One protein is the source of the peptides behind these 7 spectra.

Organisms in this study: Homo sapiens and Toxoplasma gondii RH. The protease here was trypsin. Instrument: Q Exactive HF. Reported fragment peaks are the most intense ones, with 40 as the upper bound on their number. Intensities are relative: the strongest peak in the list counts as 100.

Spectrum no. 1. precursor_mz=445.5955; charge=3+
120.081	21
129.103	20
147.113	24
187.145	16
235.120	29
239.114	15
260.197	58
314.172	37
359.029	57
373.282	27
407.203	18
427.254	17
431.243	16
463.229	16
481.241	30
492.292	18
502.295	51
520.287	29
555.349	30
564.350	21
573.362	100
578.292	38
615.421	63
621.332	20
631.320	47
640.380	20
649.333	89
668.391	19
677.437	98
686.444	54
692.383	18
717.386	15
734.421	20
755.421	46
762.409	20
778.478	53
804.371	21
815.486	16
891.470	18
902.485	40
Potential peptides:
1) APHTLELEAILK [0.99]
Assignments:
120.081	21	n/a
129.103	20	y(1)-H2O
147.113	24	y(1)
187.145	16	y(3)++
235.120	29	n/a
239.114	15	n/a
260.197	58	y(2)
314.172	37	internal-LEA
359.029	57	n/a
373.282	27	y(3)
407.203	18	b(4)
427.254	17	internal-LEAI
431.243	16	n/a
463.229	16	n/a
481.241	30	internal-HTLE
492.292	18	a(5)
502.295	51	n/a
520.287	29	b(5)
555.349	30	y(5)-H2O
564.350	21	n/a
573.362	100	y(5)
578.292	38	internal-PHTLE
615.421	63	n/a
621.332	20	a(6)
631.320	47	b(6)-H2O
640.380	20	n/a
649.333	89	b(6)
668.391	19	n/a
677.437	98	n/a
686.444	54	y(6)
692.383	18	n/a
717.386	15	n/a
734.421	20	a(7)
755.421	46	n/a
762.409	20	b(7)
778.478	53	n/a
804.371	21	n/a
815.486	16	y(7)
891.470	18	b(8)
902.485	40	n/a
Probable co-eluting peptide: VGEFFSHVVWK (3+, m/z 445.57): 668.391 (y(5)) | 755.421 (y(6)) | 804.371 (b(7)) | 902.485 (y(7))

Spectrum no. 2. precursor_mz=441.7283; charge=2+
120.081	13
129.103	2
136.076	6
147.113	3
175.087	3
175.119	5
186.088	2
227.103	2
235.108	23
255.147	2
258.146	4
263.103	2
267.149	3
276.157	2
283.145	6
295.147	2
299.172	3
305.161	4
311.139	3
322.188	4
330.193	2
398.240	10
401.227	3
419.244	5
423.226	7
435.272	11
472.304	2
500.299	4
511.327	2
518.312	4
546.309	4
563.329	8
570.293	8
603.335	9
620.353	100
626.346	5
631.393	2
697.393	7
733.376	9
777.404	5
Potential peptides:
1) DFGQLFR [0.99]
Assignments:
120.081	13	imm F
129.103	2	n/a
136.076	6	n/a
147.113	3	n/a
175.087	3	n/a
175.119	5	y(1)
186.088	2	internal-GQ
227.103	2	n/a
235.108	23	a(2)
255.147	2	n/a
258.146	4	n/a
263.103	2	b(2)
267.149	3	n/a
276.157	2	n/a
283.145	6	n/a
295.147	2	n/a
299.172	3	internal-GQL
305.161	4	y(2)-NH3
311.139	3	n/a
322.188	4	y(2)
330.193	2	n/a
398.240	10	n/a
401.227	3	n/a
419.244	5	n/a
423.226	7	n/a
435.272	11	y(3)
472.304	2	n/a
500.299	4	n/a
511.327	2	n/a
518.312	4	n/a
546.309	4	y(4)-NH3
563.329	8	y(4)
570.293	8	n/a
603.335	9	n/a
620.353	100	y(5)
626.346	5	n/a
631.393	2	n/a
697.393	7	n/a
733.376	9	n/a
777.404	5	n/a

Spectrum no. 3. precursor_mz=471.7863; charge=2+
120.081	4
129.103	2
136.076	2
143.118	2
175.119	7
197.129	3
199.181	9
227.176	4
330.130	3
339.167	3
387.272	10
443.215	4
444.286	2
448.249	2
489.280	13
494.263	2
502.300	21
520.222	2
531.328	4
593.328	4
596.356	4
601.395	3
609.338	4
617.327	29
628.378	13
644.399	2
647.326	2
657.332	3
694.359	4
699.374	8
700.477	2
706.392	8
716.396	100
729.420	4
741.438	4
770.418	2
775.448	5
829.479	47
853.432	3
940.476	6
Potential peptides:
1) ILVDDLVR [0.99]
Assignments:
120.081	4	n/a
129.103	2	n/a
136.076	2	n/a
143.118	2	n/a
175.119	7	y(1)
197.129	3	n/a
199.181	9	a(2)
227.176	4	b(2)
330.130	3	internal-VDD
339.167	3	n/a
387.272	10	y(3)
443.215	4	internal-LVDD
444.286	2	n/a
448.249	2	n/a
489.280	13	n/a
494.263	2	n/a
502.300	21	y(4)
520.222	2	n/a
531.328	4	n/a
593.328	4	n/a
596.356	4	n/a
601.395	3	n/a
609.338	4	n/a
617.327	29	y(5)
628.378	13	n/a
644.399	2	n/a
647.326	2	n/a
657.332	3	n/a
694.359	4	n/a
699.374	8	y(6)-NH3
700.477	2	n/a
706.392	8	n/a
716.396	100	y(6)
729.420	4	n/a
741.438	4	n/a
770.418	2	n/a
775.448	5	n/a
829.479	47	y(7)
853.432	3	n/a
940.476	6	n/a

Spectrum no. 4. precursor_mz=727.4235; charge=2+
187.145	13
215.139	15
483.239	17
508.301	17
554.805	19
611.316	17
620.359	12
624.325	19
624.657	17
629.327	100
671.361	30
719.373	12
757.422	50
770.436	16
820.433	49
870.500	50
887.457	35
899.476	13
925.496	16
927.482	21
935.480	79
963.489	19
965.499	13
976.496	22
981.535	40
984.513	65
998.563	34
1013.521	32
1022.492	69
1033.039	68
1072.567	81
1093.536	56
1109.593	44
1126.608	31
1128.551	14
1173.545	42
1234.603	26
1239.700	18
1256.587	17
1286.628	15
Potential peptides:
1) TLLQQIKPANAEK [0.99]
Assignments:
187.145	13	a(2)
215.139	15	b(2)
483.239	17	n/a
508.301	17	n/a
554.805	19	y(10)-H2O++
611.316	17	y(6)-H2O
620.359	12	y(11)++
624.325	19	n/a
624.657	17	n/a
629.327	100	y(6)
671.361	30	n/a
719.373	12	n/a
757.422	50	y(7)
770.436	16	n/a
820.433	49	n/a
870.500	50	y(8)
887.457	35	n/a
899.476	13	n/a
925.496	16	n/a
927.482	21	n/a
935.480	79	n/a
963.489	19	n/a
965.499	13	n/a
976.496	22	n/a
981.535	40	y(9)-NH3
984.513	65	n/a
998.563	34	y(9)
1013.521	32	n/a
1022.492	69	n/a
1033.039	68	n/a
1072.567	81	n/a
1093.536	56	n/a
1109.593	44	y(10)-NH3
1126.608	31	y(10)
1128.551	14	n/a
1173.545	42	n/a
1234.603	26	n/a
1239.700	18	y(11)
1256.587	17	n/a
1286.628	15	n/a

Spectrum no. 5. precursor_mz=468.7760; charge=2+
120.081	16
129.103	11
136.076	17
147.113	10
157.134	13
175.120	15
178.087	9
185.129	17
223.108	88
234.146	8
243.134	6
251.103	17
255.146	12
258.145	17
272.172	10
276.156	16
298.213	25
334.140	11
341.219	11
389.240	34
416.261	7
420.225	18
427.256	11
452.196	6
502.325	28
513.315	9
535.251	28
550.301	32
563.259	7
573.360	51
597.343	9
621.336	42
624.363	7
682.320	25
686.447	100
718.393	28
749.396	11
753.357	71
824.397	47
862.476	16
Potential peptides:
1) SYLAIIEK [0.99]
Assignments:
120.081	16	n/a
129.103	11	y(1)-H2O
136.076	17	imm Y
147.113	10	y(1)
157.134	13	internal-LA-CO
175.120	15	n/a
178.087	9	n/a
185.129	17	internal-LA
223.108	88	a(2)
234.146	8	n/a
243.134	6	internal-IE
251.103	17	b(2)
255.146	12	n/a
258.145	17	y(2)-H2O
272.172	10	n/a
276.156	16	y(2)
298.213	25	internal-LAI
334.140	11	n/a
341.219	11	n/a
389.240	34	y(3)
416.261	7	n/a
420.225	18	n/a
427.256	11	internal-AIIE
452.196	6	n/a
502.325	28	y(4)
513.315	9	n/a
535.251	28	n/a
550.301	32	n/a
563.259	7	n/a
573.360	51	y(5)
597.343	9	n/a
621.336	42	n/a
624.363	7	n/a
682.320	25	n/a
686.447	100	y(6)
718.393	28	n/a
749.396	11	n/a
753.357	71	n/a
824.397	47	n/a
862.476	16	n/a

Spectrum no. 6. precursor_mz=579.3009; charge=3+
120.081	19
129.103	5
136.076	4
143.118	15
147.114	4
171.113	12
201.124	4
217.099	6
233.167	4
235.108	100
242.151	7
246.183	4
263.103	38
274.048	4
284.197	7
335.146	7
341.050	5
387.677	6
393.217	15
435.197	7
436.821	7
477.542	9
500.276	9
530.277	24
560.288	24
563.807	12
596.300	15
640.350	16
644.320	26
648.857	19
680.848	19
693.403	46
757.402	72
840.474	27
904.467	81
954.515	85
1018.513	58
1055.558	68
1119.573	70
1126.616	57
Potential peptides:
1) DFIGLATNFLNHM[+15.9949]VK [0.99]
Assignments:
120.081	19	imm F
129.103	5	y(1)-H2O
136.076	4	n/a
143.118	15	internal-IG-CO
147.114	4	y(1)
171.113	12	internal-IG
201.124	4	n/a
217.099	6	n/a
233.167	4	n/a
235.108	100	a(2)
242.151	7	internal-GLA
246.183	4	y(2)
263.103	38	b(2)
274.048	4	n/a
284.197	7	internal-IGL
335.146	7	n/a
341.050	5	n/a
387.677	6	n/a
393.217	15	y(3)
435.197	7	n/a
436.821	7	n/a
477.542	9	n/a
500.276	9	n/a
530.277	24	y(4)
560.288	24	y(9)++
563.807	12	n/a
596.300	15	n/a
640.350	16	n/a
644.320	26	y(5)
648.857	19	y(12)-CH4SO++
680.848	19	y(12)++
693.403	46	y(6)-CH4SO
757.402	72	y(6)
840.474	27	y(7)-CH4SO
904.467	81	y(7)
954.515	85	y(8)-CH4SO
1018.513	58	y(8)
1055.558	68	y(9)-CH4SO
1119.573	70	y(9)
1126.616	57	n/a

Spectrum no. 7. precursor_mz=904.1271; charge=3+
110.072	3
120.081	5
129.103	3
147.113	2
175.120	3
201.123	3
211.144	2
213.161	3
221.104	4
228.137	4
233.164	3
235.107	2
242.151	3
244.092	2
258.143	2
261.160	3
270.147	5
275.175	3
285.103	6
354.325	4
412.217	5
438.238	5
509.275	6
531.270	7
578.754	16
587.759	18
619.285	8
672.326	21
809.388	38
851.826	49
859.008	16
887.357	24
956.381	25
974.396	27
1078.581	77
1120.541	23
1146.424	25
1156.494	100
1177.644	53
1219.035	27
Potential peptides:
1) M[+15.9949]HSLDTADSLSVFLVGLVHYAYQK [0.99]
Assignments:
110.072	3	imm H
120.081	5	imm F
129.103	3	y(1)-H2O
147.113	2	y(1)
175.120	3	n/a
201.123	3	internal-SL
211.144	2	n/a
213.161	3	internal-LV
221.104	4	b(2)-CH4SO
228.137	4	n/a
233.164	3	internal-FL-CO
235.107	2	internal-YA
242.151	3	n/a
244.092	2	n/a
258.143	2	y(2)-NH3
261.160	3	internal-FL
270.147	5	n/a
275.175	3	y(2)
285.103	6	b(2)
354.325	4	n/a
412.217	5	n/a
438.238	5	y(3)
509.275	6	y(4)
531.270	7	y(9)-NH3++
578.754	16	b(11)-H2O++
587.759	18	b(11)++
619.285	8	n/a
672.326	21	y(5)
809.388	38	y(6)
851.826	49	n/a
859.008	16	n/a
887.357	24	b(8)
956.381	25	b(9)-H2O
974.396	27	b(9)
1078.581	77	y(9)
1120.541	23	n/a
1146.424	25	n/a
1156.494	100	b(11)-H2O
1177.644	53	y(10)
1219.035	27	n/a

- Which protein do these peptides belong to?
  Rhoptry neck protein RON3 (BN1205_064400, V4YW47, Toxoplasma gondii).